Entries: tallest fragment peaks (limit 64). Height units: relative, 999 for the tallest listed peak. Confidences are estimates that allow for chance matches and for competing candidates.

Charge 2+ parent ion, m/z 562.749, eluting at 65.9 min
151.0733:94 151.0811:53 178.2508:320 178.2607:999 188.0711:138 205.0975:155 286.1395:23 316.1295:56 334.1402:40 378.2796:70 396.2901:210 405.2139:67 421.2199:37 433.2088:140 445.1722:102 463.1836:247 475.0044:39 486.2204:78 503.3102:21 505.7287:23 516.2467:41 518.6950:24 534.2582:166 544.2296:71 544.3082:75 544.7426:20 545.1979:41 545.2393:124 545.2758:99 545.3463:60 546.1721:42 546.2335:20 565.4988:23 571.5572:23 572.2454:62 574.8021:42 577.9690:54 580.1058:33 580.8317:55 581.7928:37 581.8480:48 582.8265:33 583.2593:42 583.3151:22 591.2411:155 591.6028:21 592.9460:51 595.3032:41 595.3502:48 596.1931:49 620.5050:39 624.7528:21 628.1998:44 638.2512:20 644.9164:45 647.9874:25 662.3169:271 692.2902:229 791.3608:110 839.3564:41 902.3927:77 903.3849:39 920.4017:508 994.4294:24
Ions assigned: 205.10 (y1 +W), 334.14 (y2 +E), 463.18 (y3 +E), 591.24 (y4 +Q), 692.29 (y5 +T), 839.36 (y6 +F), 286.14 (b3 +AVD), 433.21 (b4 +F), 534.26 (b5 +T), 662.32 (b6 +Q), 791.36 (b7 +E), 920.40 (b8 +E), 316.13 (y2-H2O), 445.17 (y3-H2O), 516.25 (b5-H2O), 902.39 (b8-H2O), 405.21 (a4)
Likeliest peptide: AVDFTQEEW
Conf.: firm, 99%
Modifications: none
Explained intensity: 40%
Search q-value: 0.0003
Neutral mass: 1123.483 Da
Residues the ladder does not order: A1-D3

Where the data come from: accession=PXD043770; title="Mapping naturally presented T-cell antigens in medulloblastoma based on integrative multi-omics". Organism: Homo sapiens. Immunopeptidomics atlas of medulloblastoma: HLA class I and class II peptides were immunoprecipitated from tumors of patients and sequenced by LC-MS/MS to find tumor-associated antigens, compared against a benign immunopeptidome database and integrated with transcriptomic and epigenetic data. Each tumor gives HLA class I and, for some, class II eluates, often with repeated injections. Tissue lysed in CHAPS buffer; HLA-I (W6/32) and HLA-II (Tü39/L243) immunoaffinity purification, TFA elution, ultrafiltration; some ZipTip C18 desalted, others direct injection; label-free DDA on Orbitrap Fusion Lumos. Conditions of this sample: material: brain tumor tissue; clinical group: medulloblastoma; extract: HLA class I immunoprecipitation (W6/32). Which protease was used? None; the peptides were measured undigested. Which instrument and fragmentation? Orbitrap Fusion Lumos and CID.